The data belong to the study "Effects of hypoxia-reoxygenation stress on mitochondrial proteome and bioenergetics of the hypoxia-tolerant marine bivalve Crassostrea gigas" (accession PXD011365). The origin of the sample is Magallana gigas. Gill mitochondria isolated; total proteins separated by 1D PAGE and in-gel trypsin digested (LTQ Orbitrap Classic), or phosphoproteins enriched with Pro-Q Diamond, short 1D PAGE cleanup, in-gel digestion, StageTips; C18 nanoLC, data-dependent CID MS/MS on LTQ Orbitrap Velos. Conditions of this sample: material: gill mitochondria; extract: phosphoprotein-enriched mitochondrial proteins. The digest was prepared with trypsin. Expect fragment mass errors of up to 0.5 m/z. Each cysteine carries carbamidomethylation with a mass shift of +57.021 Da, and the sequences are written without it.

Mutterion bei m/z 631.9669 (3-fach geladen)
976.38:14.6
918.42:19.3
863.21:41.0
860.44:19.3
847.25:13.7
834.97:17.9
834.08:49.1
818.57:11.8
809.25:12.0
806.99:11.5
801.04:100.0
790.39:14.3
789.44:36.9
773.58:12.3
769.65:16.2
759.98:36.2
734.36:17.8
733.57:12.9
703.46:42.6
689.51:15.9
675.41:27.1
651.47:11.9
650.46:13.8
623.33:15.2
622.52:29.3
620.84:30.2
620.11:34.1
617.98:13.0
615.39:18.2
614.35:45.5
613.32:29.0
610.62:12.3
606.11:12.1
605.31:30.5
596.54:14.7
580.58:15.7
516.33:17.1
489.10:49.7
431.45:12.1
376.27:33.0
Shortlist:
1. YLNDVEELENWINDK: 99%
Modified residues: none
Formula: C84H124N20O30
Bonds covered: 9 of 14
Neutral mass: 1892.879 Da
Residues whose order the peaks leave open: Y1-L2, N3-V5, N13-K15
Interpreted peaks: y3+ (376.27), y5+ (675.41), y6+ (789.44), y7+ (918.42), y8++ (516.33), y13++ (809.25), b5+ (605.31), b6+ (734.36), b8+ (976.38), b10++ (610.62), b11++ (703.46), b12++ (759.98), b8++ or y4+ (489.10), b5+ isotope (606.11), y6+ isotope (790.39)